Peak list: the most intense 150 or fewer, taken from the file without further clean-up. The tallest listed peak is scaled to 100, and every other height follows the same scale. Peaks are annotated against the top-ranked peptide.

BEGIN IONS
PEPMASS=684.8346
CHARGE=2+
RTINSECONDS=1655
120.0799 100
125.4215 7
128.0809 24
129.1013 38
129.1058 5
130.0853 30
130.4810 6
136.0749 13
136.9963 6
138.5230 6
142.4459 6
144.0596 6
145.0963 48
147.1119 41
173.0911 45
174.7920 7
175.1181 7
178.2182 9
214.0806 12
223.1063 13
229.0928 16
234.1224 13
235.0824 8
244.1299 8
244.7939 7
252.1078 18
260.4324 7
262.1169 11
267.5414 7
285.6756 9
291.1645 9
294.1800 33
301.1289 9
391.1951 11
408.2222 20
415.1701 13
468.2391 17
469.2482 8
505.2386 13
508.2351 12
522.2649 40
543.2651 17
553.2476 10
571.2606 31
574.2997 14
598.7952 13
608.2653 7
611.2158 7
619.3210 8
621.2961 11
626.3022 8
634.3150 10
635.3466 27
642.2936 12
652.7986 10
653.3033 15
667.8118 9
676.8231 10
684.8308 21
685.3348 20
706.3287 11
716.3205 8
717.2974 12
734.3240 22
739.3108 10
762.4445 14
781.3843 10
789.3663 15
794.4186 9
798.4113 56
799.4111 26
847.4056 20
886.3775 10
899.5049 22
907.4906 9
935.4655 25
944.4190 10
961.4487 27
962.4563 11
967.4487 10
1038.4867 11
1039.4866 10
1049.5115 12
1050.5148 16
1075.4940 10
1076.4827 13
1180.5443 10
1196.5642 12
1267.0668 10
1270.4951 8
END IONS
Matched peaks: y_1 (147.1119), y_2 (294.1800), y_3 (408.2222), y_4 (522.2649), y_5 (635.3466), y_6 (798.4113), y_7 (935.4655), y_7 2+ (468.2391), y_8 (1049.5115), y_9 2+ (598.7952), y_10 2+ (634.3150), b_2 (173.0911), b_5 (571.2606), b_6 (734.3240), b_7 (847.4056), b_8 (961.4487), b_9 (1075.4940), y_1-H2O (129.1013), y_1-NH3 (130.0853), y_3-NH3 (391.1951), y_4-NH3 (505.2386), y_6-NH3 (781.3843), b_5-H2O (553.2476), b_6-NH3 (717.2974), b_8-NH3 (944.4190), a_2 (145.0963), a_5 (543.2651), a_6 (706.3287), precursor 2+ (684.8308), internal NN (229.0928), internal FN-CO (234.1224), internal NH (252.1078), internal FN (262.1169), internal HY (301.1289), internal NHY (415.1701), imm(F) (120.0799), imm(Y) (136.0749), precursor 2+ iso1 (685.3348), y_6 iso1 (799.4111), b_8 iso1 (962.4563), y_8 iso1 (1050.5148)
Likeliest peptide: TAFNHYINNFK, 99%
Modifications: none | Elemental formula: C64H89N17O17 | Calculated mass: 1367.6622 Da | Error: -5.5 ppm | Share of listed intensity explained: 66% | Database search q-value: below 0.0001 | Protein's organism: Flavobacterium johnsoniae | Precursor neutral mass: 1367.655 Da

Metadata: Source species: Flavobacterium johnsoniae UW101. Conditions of this sample: strain: UW101; material: soluble fraction; extract: SDS-PAGE gel bands, trypsin digest. The peptides result from digestion with trypsin. Instrument of acquisition: Orbitrap Fusion Lumos.